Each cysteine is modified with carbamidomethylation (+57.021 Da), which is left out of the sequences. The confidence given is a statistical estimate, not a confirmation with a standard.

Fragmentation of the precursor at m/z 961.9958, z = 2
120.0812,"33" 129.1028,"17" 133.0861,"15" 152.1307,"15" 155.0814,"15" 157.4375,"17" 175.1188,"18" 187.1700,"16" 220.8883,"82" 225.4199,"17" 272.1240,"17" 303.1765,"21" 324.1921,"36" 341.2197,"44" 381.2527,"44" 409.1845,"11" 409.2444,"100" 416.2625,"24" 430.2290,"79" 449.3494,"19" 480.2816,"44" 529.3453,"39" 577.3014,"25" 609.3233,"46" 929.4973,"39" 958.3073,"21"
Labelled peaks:
* 175.1188 = y1 +R
* 303.1765 = y2 +Q
* 416.2625 = y3 +L
* 529.3453 = y4 +L
* 929.4973 = y8
* 409.2444 = b4
* 480.2816 = b5 +A
* 609.3233 = b6 +E
* 381.2527 = a4
* 272.1240 = int AEA
Shortlist:
  [-17.0265]-QLALAEAAQDGDIDLLQR	0.90
Chemical formula: C82H135N23O30; Backbone bonds with an ion: 8 of 17; Observed mass: 1921.977 Da

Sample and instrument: Cleaved with trypsin. The instrument in this experiment was Orbitrap Fusion. Multiply charged fragments may be listed at their singly charged m/z, since the data were charge-deconvoluted.